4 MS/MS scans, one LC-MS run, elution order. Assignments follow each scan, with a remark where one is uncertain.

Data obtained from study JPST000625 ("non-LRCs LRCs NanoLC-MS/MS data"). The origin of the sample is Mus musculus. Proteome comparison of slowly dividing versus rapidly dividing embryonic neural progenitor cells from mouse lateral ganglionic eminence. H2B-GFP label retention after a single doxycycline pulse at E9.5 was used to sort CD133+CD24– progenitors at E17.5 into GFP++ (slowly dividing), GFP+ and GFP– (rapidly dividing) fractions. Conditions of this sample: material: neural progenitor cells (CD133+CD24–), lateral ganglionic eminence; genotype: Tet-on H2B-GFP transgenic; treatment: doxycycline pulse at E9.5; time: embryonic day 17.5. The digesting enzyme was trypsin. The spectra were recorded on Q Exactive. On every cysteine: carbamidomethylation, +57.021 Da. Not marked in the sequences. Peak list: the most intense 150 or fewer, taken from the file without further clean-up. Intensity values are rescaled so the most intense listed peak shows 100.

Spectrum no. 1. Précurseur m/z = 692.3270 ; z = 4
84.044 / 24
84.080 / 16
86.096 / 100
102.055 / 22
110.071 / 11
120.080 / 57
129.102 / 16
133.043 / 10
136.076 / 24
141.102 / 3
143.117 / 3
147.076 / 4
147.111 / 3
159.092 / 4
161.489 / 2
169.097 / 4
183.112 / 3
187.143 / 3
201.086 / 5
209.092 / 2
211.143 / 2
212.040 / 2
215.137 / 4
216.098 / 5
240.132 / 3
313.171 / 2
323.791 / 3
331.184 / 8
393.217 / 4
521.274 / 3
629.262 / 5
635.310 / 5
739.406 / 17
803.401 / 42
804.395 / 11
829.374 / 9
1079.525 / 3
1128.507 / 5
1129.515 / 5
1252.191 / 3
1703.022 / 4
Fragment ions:
86.096,imm L/I
120.080,imm F
803.401,y7
84.044,imm E-H2O
136.076,imm Y
102.055,imm E
739.406,y7-CH4SO
84.080,imm K-NH3
129.102,y1-H2O
110.071,imm H
133.043,imm C(cam)
829.374,b7
629.262,b5
201.086,int AE
216.098,int TN
635.310,y5
1128.507,b10
1129.515,b10 13C
215.137,int IT
169.097,int PA
393.217,y3
147.111,y1
1079.525,y9
187.143,int IT-CO
141.102,int PA-CO
521.274,y4
Proposed sequence: AYHEQLSVAEITNACFEPANQM[Oxidation]VK
Certainty: 90%
PTMs: oxidation on M22
Chemical formula: C119H184N32O40S2

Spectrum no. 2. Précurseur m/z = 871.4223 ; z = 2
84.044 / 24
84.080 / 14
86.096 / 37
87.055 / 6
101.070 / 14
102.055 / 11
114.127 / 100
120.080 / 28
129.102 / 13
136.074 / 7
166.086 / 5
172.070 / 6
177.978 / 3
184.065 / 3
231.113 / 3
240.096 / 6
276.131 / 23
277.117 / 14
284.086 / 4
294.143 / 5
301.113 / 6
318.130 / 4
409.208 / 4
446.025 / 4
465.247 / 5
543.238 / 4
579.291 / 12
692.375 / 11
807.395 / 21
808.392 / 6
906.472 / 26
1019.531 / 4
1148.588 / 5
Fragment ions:
906.472,y7
84.044,imm E-H2O
807.395,y6
84.080,imm K-NH3
101.070,imm Q
102.055,imm E
136.074,imm Y
808.392,y6 13C
Proposed sequence: KSVQYDDVPEYKDR
Certainty: 60%

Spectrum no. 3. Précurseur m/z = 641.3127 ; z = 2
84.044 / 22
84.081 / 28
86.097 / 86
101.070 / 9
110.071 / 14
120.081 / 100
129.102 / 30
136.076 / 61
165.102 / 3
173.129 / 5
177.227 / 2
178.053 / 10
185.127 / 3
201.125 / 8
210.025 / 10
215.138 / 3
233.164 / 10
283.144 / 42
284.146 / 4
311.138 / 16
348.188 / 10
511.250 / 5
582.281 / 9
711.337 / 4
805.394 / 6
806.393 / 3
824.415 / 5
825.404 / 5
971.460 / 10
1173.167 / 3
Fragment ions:
120.081,imm F
86.097,imm L/I
136.076,imm Y
283.144,a2
129.102,y1-H2O
84.081,imm K-NH3
84.044,imm E-H2O
311.138,b2
348.188,y3
582.281,y5
824.415,y7
511.250,y4
284.146,a2 13C
711.337,y6
Proposed sequence: FYFLEAYNSK
Certainty: 99%
PTMs: none
Chemical formula: C63H84N12O17

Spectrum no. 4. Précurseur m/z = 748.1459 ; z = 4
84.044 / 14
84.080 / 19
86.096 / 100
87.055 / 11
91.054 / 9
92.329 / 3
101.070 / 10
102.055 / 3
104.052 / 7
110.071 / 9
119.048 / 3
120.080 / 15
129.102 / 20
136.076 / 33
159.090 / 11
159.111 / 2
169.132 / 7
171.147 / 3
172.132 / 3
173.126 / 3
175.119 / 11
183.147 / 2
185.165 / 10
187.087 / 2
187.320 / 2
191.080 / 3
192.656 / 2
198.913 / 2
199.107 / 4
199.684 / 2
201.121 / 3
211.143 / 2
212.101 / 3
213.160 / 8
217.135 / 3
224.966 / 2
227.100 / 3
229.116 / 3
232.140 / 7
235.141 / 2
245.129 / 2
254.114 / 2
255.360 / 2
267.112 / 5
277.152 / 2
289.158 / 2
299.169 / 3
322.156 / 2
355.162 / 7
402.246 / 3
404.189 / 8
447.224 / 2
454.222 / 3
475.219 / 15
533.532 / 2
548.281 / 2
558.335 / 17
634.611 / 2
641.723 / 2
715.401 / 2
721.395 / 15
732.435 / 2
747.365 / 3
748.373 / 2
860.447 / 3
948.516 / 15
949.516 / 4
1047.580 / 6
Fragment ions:
86.096,imm L/I
136.076,imm Y
558.335,y5
948.516,y9
721.395,y6
84.044,imm E-H2O
87.055,imm N
175.119,y1
101.070,imm Q
104.052,imm M
1047.580,y10
199.107,int EP-CO
949.516,y9 13C
860.447,b7
454.222,int PEQV
402.246,y3
102.055,imm E
201.121,int VE-CO
227.100,int EP
229.116,int VE
217.135,a2
289.158,y2
211.143,int PI
183.147,int PI-CO
277.152,int IY
245.129,b2
Proposed sequence: LMEPIYLVEIQCPEQVVGGIYGVLNR
Certainty: 90%
PTMs: only the fixed ones
Chemical formula: C135H217N33O39S2